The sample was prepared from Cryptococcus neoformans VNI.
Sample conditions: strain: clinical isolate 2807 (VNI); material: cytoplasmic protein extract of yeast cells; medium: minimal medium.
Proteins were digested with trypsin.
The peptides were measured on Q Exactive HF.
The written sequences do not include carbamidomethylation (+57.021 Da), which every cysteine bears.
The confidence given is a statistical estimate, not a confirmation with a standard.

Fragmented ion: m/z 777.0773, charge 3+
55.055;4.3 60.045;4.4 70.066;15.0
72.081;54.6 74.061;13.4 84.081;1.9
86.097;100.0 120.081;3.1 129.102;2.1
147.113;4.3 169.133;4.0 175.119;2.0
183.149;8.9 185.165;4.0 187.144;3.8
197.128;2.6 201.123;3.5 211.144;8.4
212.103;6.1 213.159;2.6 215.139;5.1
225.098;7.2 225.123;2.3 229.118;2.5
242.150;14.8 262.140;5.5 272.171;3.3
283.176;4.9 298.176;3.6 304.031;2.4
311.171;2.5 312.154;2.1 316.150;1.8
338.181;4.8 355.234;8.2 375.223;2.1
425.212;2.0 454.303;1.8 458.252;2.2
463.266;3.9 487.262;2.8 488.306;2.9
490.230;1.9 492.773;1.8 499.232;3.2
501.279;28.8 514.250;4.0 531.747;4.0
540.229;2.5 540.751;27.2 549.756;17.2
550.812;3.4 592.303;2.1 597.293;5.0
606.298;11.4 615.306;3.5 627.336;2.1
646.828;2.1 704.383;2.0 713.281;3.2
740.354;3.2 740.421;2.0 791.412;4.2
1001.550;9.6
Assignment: SHLSSIDSSTTLVPLSTDLIDK (0.99)
PTMs: none; Theoretical neutral mass: 2328.2060 Da; Error: +1.7 ppm; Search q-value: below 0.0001; Precursor neutral mass: 2328.210 Da
Peak annotations:
mz,ion
86.097,immonium L/I
72.081,immonium V
501.279,y9++
549.756,b11-H2O++
70.066,immonium P
74.061,y1++
606.298,b12-H2O++
1001.550,y9
183.149,int(PL-CO)
211.144,int(PL)
225.098,b2
262.140,y2
215.139,int(TL)
338.181,b3
60.045,a1
147.113,y1
791.412,y7
514.250,int(PLSTD)
169.133,int(VP-CO)
185.165,int(LV-CO)
187.144,int(TL-CO)
298.176,int(PLS)
201.123,int(LS)
615.306,b12++
550.812,y10++
740.354,b7
499.232,b10-H2O++
488.306,y4
197.128,int(VP)
213.159,int(LV)
229.118,int(ID)
627.336,int(PLSTDL)
375.223,y3
129.102,y1-H2O
425.212,b4
704.383,y6
84.081,immonium K-NH3
316.150,int(SID)